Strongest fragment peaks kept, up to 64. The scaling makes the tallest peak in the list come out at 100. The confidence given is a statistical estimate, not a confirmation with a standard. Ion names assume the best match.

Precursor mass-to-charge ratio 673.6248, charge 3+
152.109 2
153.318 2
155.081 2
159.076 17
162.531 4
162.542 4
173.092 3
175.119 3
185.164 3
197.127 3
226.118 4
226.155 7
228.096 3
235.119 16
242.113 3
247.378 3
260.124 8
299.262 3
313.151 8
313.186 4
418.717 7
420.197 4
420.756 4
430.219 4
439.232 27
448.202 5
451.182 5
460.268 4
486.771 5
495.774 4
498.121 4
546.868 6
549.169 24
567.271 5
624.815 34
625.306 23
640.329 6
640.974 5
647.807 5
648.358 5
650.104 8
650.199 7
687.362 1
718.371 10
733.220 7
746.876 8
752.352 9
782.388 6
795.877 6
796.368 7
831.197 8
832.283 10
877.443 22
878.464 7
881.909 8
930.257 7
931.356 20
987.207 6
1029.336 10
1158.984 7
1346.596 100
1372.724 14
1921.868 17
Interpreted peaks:
  549.169 y(4)
  831.197 y(6) +DS(+79.97)
  930.257 y(7) +V
  1029.336 y(8) +V
  159.076 b(2) +SA
  260.124 b(3) +T
  877.443 b(9)
  439.232 b(9)++
  495.774 b(10)++ +I
  733.220 y(6)-H3PO4
  832.283 y(7)-H3PO4
  931.356 y(8)-H3PO4
  752.352 y(13)-H3PO4++
  795.877 y(14)-H3PO4++
  881.909 y(16)-H3PO4++
  242.113 b(3)-H2O
  313.151 b(4)-H2O
  430.219 b(9)-H2O++
  486.771 b(10)-H2O++
  1372.724 b(14)-H3PO4
  640.974 precursor-H3PO4+++
  313.186 internal SPK
  460.268 internal PKPH
Interpretation: SATASPKPHIVVDS(+79.97)PHS(+79.97)E [almost certain]
Modifications: phosphorylation on S14 and phosphorylation on S17
Formula: C80H129N23O34P2
Bonds covered: 7 of 17
Neutral mass: 2017.853 Da
Stretches of unproven order: S1-A2, A4-H9, D13-S14, P15-E18

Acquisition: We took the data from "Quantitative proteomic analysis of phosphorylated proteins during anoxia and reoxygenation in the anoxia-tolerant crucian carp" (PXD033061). Species of origin: Carassius carassius. Cleavage enzyme: trypsin. What were the spectra measured on? Q Exactive.